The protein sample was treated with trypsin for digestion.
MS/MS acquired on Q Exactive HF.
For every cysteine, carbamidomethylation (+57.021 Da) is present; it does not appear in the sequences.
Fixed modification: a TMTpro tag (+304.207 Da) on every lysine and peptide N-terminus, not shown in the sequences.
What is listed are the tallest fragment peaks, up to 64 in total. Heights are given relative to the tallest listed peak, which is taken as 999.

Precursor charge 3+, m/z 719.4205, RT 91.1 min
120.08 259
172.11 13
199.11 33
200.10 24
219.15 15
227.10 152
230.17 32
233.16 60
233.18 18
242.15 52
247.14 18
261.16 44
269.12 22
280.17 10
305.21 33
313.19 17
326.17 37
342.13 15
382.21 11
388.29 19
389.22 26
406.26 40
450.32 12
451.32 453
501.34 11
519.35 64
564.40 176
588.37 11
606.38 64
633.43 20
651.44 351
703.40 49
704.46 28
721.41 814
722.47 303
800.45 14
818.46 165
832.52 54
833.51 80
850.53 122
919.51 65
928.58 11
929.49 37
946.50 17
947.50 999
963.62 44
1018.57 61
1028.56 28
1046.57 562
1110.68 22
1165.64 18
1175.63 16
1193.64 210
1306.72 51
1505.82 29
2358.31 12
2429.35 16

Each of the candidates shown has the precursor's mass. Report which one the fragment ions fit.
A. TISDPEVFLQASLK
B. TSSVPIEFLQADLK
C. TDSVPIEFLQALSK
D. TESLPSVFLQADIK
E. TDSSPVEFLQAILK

The answer is A, TISDPEVFLQASLK.

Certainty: 0.99
Fragment assignments:
- immonium F, 120.08
- int QA-CO, 172.11
- int PE-CO, 199.11
- int QA, 200.10
- int VF-CO, 219.15
- int PE, 227.10
- int FL-CO, 233.16
- int LQ, 242.15
- int VF, 247.14
- int FL, 261.16
- whole tag, 305.21
- int LQA, 313.19
- int PEV, 326.17
- int DPE, 342.13
- int FLQ, 389.22
- b1, 406.26
- y1, 451.32
- b2-H2O, 501.34
- b2, 519.35
- y2, 564.40
- b3-H2O, 588.37
- b3, 606.38
- y3-H2O, 633.43
- y3, 651.44
- b4-H2O, 703.40
- y4-H2O, 704.46
- b4, 721.41
- y4, 722.47
- b5-H2O, 800.45
- b5, 818.46
- y5-H2O, 832.52
- y5-NH3, 833.51
- y5, 850.53
- a6, 919.51
- b6-H2O, 929.49
- b6, 947.50
- y6, 963.62
- a7, 1018.57
- b7-H2O, 1028.56
- b7, 1046.57
- y7, 1110.68
- a8, 1165.64
- b8-H2O, 1175.63
- b8, 1193.64
- b9, 1306.72
- b11, 1505.82